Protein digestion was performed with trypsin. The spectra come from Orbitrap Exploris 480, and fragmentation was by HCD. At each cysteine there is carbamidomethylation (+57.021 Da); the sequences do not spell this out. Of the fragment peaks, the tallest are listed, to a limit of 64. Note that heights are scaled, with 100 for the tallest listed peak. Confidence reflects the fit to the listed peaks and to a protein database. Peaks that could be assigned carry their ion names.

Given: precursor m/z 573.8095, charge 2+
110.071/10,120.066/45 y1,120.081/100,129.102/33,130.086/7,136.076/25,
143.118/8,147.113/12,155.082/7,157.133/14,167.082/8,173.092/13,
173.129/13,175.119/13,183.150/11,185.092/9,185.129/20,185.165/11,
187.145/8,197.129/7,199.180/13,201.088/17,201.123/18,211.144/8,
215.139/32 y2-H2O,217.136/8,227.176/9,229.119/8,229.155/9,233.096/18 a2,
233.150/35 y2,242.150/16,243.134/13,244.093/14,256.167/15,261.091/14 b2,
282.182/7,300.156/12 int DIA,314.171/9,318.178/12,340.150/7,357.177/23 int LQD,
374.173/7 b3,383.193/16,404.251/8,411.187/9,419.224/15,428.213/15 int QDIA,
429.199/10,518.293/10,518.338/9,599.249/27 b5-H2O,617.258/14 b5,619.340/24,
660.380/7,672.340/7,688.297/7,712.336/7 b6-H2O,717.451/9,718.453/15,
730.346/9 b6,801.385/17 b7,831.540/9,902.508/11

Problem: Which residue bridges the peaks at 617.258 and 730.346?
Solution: A residue mass of 113.084, that of leucine or isoleucine (L/I), matches the observed gap of 113.088.

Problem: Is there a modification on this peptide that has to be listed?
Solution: No, nothing to report.

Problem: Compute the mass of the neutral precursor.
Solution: M = (m/z − 1.00728) × 2 = 1145.604 Da.

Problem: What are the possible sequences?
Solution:
1. EMLQDIAILT (99%)

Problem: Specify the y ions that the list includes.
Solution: y1 and y2.

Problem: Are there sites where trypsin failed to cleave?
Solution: Count: 0.